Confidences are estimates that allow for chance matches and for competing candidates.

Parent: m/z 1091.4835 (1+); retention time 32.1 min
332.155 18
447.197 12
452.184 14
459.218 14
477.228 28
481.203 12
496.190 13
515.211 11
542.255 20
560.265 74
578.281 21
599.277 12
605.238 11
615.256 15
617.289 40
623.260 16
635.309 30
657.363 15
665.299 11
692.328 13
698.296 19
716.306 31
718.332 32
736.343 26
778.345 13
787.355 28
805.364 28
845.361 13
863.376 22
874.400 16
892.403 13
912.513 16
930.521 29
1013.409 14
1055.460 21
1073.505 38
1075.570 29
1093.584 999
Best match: DIFTTGTSSY (prob. 0.99)
Precursor mass error: -5.2 ppm | Share of listed intensity explained: 23% | Protein: Putative tyrosine carboxypeptidase MATCAP2 (MATCAP2, Q8NCT3) | Precursor neutral mass: 1090.476 Da
Annotated peaks:
560.265 → b(5)-H2O
617.289 → b(6)-H2O
718.332 → b(7)-H2O
716.306 → y(7)
635.309 → b(6)
477.228 → b(4)
805.364 → b(8)-H2O
736.343 → b(7)
863.376 → y(8)
578.281 → b(5)
698.296 → y(7)-H2O
615.256 → y(6)
496.190 → y(5)-H2O
892.403 → b(9)-H2O
845.361 → y(8)-H2O

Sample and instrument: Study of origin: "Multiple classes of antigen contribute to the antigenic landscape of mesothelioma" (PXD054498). The material is from Homo sapiens. Experimental condition: material: pleural effusion cells; clinical group: epithelioid malignant pleural mesothelioma; extract: HLA class I peptides (W6/32 immunoprecipitation). The workflow contained no protease digestion step. Acquisition was done on Bruker Daltonics timsTOF series.